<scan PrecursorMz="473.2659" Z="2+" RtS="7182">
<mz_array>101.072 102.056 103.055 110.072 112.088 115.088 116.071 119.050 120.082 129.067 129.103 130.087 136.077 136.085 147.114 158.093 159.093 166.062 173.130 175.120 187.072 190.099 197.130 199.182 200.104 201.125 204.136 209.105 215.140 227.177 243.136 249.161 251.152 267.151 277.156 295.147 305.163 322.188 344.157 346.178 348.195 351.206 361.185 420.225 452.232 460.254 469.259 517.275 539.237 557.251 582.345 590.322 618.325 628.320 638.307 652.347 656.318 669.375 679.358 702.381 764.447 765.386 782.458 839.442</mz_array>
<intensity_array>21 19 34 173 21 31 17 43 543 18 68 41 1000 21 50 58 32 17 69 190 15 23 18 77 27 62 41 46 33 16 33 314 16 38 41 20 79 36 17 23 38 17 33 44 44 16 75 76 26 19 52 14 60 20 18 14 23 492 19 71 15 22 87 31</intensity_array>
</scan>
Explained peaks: y1 +R (175.120); y2 +F (322.188); y3 +F (469.259); y4 +L (582.345); y5 +S (669.375); y6 +L (782.458); b2 +YL (277.156); y1-17 (158.093); y2-17 (305.163); y3-17 (452.232); y5-17 (652.347); y6-18 (764.447); b3-18 (346.178); a2 (249.161); int. LS-28 (173.130); int. LS (201.125); int. FF-28 (267.151); int. FF (295.147); int. SLF (348.195); immonium R-17 (112.088); immonium F (120.082); immonium Y (136.077)
Proposed sequence: YLSLFFR
Posterior probability: 99%
Modifications: none | Molecular formula: C48H68N10O10 | Precursor error: +5.6 ppm | Explained intensity: 69% | Bonds covered: 6 of 6 | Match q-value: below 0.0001

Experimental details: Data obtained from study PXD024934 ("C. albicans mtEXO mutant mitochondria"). The sample is from Candida albicans. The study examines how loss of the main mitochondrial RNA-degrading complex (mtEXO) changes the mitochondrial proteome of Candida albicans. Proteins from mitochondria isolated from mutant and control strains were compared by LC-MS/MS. Experimental condition: material: isolated mitochondria; extract: FASP trypsin digest. Proteins were proteolysed with trypsin. Acquisition: HCD on LTQ Orbitrap Elite.